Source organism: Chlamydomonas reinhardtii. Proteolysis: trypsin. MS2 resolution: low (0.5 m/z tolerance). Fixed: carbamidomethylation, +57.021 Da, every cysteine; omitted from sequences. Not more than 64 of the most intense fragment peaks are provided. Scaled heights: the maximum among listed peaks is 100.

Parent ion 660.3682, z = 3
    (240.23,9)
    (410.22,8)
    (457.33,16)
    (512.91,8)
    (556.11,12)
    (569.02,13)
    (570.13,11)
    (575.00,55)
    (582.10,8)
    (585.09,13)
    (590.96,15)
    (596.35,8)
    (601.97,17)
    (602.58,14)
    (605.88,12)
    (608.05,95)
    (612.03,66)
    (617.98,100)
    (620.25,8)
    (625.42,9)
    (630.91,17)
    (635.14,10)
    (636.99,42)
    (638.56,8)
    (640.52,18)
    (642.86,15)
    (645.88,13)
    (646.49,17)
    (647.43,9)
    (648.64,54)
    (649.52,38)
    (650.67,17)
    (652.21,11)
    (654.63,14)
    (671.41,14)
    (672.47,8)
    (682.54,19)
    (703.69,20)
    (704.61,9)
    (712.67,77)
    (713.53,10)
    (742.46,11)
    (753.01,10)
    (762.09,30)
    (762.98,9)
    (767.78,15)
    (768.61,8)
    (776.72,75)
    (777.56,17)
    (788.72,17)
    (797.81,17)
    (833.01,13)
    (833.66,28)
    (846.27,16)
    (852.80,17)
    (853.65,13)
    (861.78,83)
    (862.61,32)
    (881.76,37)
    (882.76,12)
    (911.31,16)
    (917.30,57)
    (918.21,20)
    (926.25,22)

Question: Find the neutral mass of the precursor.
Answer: 1978.083 Da, i.e. (m/z − 1.00728) × 3.

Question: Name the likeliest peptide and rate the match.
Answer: ASVGLKDAVNGREPKPAAAK
Certainty: 0.99
Close rivals: none

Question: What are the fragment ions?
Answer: 240.23 = b3-18, 410.22 = b5-18, 457.33 = y5, 512.91 = y10^2, 575.00 = y17^3, 582.10 = b18-18^3, 608.05 = y18^3, 612.03 = b19^3, 636.99 = y19^3, 671.41 = b7, 672.47 = b7+i, 682.54 = y7, 712.67 = y14^2, 742.46 = b8, 762.09 = b15^2, 776.72 = y15^2, 833.01 = y16^2, 846.27 = b17^2, 861.78 = y17^2, 881.76 = b18^2, 911.31 = y18^2, 917.30 = b19^2